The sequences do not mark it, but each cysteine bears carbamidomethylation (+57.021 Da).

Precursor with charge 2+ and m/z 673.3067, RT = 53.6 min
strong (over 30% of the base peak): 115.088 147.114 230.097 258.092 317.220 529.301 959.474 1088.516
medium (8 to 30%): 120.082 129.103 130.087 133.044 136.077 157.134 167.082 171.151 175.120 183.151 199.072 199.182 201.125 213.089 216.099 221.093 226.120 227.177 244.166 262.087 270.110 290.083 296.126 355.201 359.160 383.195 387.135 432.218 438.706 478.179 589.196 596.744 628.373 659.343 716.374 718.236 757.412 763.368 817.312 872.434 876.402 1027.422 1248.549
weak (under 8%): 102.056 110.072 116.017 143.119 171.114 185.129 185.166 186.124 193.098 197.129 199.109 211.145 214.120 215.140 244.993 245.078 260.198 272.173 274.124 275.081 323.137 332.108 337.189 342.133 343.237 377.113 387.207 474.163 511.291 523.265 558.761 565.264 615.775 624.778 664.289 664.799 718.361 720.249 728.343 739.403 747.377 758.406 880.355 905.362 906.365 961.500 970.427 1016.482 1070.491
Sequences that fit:
#1 PCQ[+0.9840]SDEVPDGIK [99%]
Molecular formula: C55H88N14O23S
Precursor error: +9.0 ppm
Explained intensity: 54%
Bonds covered: 10 of 11
Source protein: ERO1-like protein alpha (ERO1A, Q96HE7)
Organism: Homo sapiens
Measured neutral mass: 1344.599 Da
Stretches of unproven order: P8-D9
Matched peaks:
mz,ion
102.056,immonium E
129.103,y1-H2O
130.087,y1-NH3
133.044,immonium C(cam)
143.119,internal GI-CO
147.114,y1
171.114,internal GI
197.129,internal VP
213.089,internal PD
230.097,a2
245.078,internal DE
258.092,b2
260.198,y2
262.087,internal CQ[+0.9840]-CO
270.110,internal PDG
290.083,internal CQ[+0.9840]
317.220,y3
332.108,internal Q[+0.9840]SD
377.113,internal CQ[+0.9840]S
383.195,internal PDGI
387.135,b3
474.163,b4
511.291,y5-H2O
529.301,y5
589.196,b5
615.775,y11-H2O++
624.778,y11++
628.373,y6
718.236,b6
739.403,y7-H2O
757.412,y7
817.312,b7
872.434,y8
959.474,y9
1088.516,y10
1248.549,y11

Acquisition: The sample comes from Homo sapiens. Sample details: method: Q Exactive, LC-MS/MS. Proteins were subjected to digestion with trypsin. The technique used to fragment the peptides was HCD.